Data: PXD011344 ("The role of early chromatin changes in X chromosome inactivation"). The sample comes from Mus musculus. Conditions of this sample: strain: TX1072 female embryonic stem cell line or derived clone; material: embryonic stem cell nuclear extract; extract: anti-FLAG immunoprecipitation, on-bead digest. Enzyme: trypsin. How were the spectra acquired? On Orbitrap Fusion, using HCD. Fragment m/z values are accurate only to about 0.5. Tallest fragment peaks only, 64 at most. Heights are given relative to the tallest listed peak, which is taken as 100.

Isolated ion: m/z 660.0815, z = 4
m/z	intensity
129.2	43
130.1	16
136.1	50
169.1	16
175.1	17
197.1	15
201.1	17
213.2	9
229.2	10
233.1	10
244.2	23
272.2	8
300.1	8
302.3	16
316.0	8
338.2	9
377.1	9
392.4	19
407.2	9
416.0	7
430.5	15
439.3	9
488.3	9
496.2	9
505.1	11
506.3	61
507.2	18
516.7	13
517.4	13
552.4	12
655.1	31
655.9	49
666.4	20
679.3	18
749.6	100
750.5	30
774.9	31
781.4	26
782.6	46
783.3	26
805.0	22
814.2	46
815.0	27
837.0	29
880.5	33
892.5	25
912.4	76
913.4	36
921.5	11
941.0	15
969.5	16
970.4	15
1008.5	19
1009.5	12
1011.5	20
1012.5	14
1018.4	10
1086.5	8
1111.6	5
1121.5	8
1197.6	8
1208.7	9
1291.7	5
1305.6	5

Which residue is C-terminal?
Arginine (R).

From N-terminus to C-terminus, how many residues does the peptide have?
Residues: 23.

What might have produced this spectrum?
  [+42.0106]-SYGRPPPDVEGMTSLKVDNLTYR (99%)

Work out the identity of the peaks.
immonium Y = 136.1, y1 = 175.1, b5^2+ = 302.3, y2 = 338.2, y3 = 439.3, b4-H2O = 488.3, y8^2+ = 505.1, b4 = 506.3, b4 iso1 = 507.2, y4 = 552.4, y11^2+ = 655.1, y5 = 666.4, y18^3+ = 679.3, y13^2+ = 749.6, y6 = 781.4, y21^3+ = 782.6, y14-H2O^2+ = 805.0, y14^2+ = 814.2, y22^3+ = 837.0, y7 = 880.5, b8 = 912.4, b8 iso1 = 913.4, y17^2+ = 969.5, y8 = 1008.5, y8 iso1 = 1009.5, b9 = 1011.5, b9 iso1 = 1012.5, y18^2+ = 1018.4, y9 = 1121.5, b11 = 1197.6, y10 = 1208.7, y11-H2O = 1291.7